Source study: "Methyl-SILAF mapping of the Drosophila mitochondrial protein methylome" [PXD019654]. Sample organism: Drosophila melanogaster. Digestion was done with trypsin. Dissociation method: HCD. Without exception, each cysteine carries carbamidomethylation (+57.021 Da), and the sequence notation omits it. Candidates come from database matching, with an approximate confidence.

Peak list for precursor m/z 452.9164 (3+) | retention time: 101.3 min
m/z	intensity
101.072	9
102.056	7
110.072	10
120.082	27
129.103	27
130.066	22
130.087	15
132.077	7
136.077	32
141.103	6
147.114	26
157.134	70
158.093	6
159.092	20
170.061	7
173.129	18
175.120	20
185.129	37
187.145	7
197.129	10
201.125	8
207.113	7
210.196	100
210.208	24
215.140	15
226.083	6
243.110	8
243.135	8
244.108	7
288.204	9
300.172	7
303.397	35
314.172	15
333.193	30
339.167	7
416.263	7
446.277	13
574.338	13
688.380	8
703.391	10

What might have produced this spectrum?
AIELNQNGAIWK
Match confidence: 99%

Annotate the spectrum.
imm Q 101.072, imm E 102.056, y1-H2O 129.103, y1-NH3 130.087, y1 147.114, a2 157.134, imm W 159.092, b2 185.129, NGA internal 243.110, b3 314.172, y2 333.193, y3 446.277, y5 574.338, y6 688.380

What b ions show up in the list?
b2 and b3.

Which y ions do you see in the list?
y1, y2, y3, y5 and y6.

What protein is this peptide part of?
Alcohol dehydrogenase (Adh, P00334), residues 226 to 237; number of other genes with the same peptide: 1.